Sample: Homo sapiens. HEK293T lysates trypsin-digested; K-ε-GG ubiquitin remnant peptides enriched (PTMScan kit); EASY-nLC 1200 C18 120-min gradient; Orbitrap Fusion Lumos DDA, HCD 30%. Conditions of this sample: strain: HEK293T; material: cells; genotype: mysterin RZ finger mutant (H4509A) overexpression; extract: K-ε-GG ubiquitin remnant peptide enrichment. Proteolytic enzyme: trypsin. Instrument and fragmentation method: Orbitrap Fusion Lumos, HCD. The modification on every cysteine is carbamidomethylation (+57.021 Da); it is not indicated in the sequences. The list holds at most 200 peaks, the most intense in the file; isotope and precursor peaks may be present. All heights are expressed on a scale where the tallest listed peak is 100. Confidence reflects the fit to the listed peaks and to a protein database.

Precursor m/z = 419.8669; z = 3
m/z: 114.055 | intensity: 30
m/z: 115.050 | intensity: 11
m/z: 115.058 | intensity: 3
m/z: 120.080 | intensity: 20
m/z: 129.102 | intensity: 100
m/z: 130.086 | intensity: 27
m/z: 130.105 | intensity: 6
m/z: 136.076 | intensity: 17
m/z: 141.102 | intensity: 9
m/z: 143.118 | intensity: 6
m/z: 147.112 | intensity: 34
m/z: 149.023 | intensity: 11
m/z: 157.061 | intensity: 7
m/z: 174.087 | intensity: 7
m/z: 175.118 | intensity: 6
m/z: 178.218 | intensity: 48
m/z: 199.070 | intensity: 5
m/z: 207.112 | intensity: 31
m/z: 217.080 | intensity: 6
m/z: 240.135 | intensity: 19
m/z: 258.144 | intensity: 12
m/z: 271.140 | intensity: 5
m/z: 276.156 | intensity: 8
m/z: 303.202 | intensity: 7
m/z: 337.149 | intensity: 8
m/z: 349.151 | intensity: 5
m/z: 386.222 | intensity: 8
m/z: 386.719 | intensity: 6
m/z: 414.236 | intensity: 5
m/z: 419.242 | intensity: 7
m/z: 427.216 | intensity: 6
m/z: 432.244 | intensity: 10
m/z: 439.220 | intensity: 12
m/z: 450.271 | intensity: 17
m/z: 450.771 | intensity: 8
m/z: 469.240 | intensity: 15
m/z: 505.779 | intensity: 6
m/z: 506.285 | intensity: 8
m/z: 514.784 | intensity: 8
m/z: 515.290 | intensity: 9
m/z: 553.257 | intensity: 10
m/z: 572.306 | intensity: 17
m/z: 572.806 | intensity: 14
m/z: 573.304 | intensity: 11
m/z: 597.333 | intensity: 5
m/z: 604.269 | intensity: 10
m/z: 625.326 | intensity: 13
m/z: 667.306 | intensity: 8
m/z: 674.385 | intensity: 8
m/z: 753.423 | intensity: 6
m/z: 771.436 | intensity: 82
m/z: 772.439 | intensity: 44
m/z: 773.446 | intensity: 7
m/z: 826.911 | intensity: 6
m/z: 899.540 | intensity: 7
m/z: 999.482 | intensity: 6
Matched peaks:
- y1+ +K, 147.112
- y2+ +E, 276.156
- y3+ +Y, 439.220
- y4+ +N, 553.257
- y5+ +N, 667.306
- b3+ +NSF, 349.151
- y1-H2O+, 129.102
- y1-NH3+, 130.086
- y2-H2O+, 258.144
- a2+, 174.087
- imm. F, 120.080
- imm. Y, 136.076
- y1-H2O+ M+1, 130.105
Best hit: NSFK[GG]NNYEK, 0.99
Mods: a diglycine remnant of ubiquitin on K4
Explained intensity: 32%
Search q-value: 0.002
Protein: Tetraspanin-6 (TSPAN6, O43657)
Position in protein: 120-128
Organism: Homo sapiens
Observed mass: 1256.579 Da
Order taken from the database: N1-F3